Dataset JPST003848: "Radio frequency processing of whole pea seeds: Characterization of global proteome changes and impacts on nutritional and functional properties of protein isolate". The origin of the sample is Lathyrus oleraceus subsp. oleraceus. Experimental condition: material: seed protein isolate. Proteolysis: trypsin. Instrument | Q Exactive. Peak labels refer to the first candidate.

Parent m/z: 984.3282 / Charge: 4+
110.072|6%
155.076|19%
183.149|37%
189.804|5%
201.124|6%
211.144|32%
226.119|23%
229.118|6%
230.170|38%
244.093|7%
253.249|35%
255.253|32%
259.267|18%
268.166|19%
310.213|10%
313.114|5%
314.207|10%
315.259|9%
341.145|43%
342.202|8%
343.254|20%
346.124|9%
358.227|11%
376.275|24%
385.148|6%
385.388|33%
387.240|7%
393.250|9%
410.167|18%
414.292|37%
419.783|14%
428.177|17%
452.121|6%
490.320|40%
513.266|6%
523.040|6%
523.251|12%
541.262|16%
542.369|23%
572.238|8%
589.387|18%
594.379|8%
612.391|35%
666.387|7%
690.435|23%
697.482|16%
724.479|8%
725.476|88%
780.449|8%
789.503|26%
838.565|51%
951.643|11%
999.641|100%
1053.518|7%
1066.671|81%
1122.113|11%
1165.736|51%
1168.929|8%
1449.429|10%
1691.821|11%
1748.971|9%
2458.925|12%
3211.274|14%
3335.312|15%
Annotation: y1+ +K(tmt) = 376.275; y2+ +N = 490.320; y3+ +V = 589.387; y4+ +T = 690.435; y5+ +V = 789.503; y7+ +PI = 999.641; b1+ +(tmt)-I = 343.254; b2+ +A = 414.292; b4+ +PT = 612.391; b5+ +I = 725.476; b6+ +L = 838.565; b7+ +L = 951.643; b8+ +D = 1066.671; b9+ +V = 1165.736; b4-H2O+ = 594.379; a1+ = 315.259; a5+ = 697.482; int PL-CO = 183.149; int SL = 201.124; int PL = 211.144; int PQ = 226.119; int LD = 229.118; int QD = 244.093; int GPL = 268.166; int PIV = 310.213; int SLI = 314.207; int PQD = 341.145; int LLD = 342.202; int SEE = 346.124; int PQDS = 428.177; int PQDSL = 541.262; cleaved tag = 230.170
Proposed peptide: (tmt)-IAPTILLDVPQDSLIMSEEIFGPLLPIVTVNK(tmt)
Confidence: probable
Modified residues: a TMT 6/10/11-plex tag on the N-terminus and a TMT 6/10/11-plex tag on K32
Formula: C177[13C]8H307N37[15N]2O51S
Theoretical neutral mass: 3933.2558 Da
Error: +7.1 ppm
Bonds covered: 14 of 31
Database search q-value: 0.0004
From protein: Aldehyde dehydrogenase (KIW84_052623, A0A9D5AFH7)
Taxon: Pisum sativum
Observed mass: 3933.284 Da